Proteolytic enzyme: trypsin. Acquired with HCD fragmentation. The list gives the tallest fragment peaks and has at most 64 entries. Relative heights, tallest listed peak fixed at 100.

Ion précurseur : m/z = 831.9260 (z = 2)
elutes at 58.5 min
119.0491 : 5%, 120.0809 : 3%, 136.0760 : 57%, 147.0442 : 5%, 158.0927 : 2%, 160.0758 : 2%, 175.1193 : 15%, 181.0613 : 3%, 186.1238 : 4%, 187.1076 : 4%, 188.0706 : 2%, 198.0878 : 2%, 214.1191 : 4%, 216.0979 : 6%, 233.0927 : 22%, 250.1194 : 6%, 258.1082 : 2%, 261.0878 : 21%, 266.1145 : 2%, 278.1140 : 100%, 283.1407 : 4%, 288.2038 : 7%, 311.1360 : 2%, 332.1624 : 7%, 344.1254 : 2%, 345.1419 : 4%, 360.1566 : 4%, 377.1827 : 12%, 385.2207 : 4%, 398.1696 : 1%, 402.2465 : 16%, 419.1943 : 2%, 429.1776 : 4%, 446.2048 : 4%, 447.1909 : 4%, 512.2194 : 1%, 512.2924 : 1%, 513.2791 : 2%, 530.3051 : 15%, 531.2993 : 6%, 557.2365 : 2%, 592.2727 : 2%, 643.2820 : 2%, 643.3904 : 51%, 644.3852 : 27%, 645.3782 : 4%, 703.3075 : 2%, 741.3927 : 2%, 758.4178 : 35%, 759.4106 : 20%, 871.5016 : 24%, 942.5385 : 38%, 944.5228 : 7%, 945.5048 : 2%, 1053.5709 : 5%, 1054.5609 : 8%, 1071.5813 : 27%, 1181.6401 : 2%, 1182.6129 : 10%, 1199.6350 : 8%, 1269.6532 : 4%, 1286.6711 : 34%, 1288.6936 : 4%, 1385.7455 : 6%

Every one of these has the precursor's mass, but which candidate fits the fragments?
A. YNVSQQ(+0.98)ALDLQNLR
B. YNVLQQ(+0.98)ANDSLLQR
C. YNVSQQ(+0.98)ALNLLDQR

It's A: YNVSQQ(+0.98)ALDLQNLR.

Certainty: 99%
Ion assignments: Imm-Y (136.0760) | y1-NH3 (158.0927) | y1 (175.1193) | int. NV-CO (186.1238) | int. VS (187.1076) | int. SQ-H2O (198.0878) | int. NV (214.1191) | int. SQ (216.0979) | a2 (250.1194) | int. QQ(+0.98) (258.1082) | b2-NH3 (261.0878) | b2 (278.1140) | y2 (288.2038) | int. SQQ(+0.98) (345.1419) | b3-NH3 (360.1566) | b3 (377.1827) | y3-NH3 (385.2207) | y3 (402.2465) | b4-H2O (446.2048) | b4-NH3 (447.1909) | y4-H2O (512.2924) | y4-NH3 (513.2791) | y4 (530.3051) | b5 (592.2727) | y5 (643.3904) | b6-H2O (703.3075) | y6-NH3 (741.3927) | y6 (758.4178) | y7 (871.5016) | y8 (942.5385) | y9-H2O (1053.5709) | y9-NH3 (1054.5609) | y9 (1071.5813) | y10-H2O (1181.6401) | y10-NH3 (1182.6129) | y10 (1199.6350) | y11-NH3 (1269.6532) | y11 (1286.6711) | y12 (1385.7455)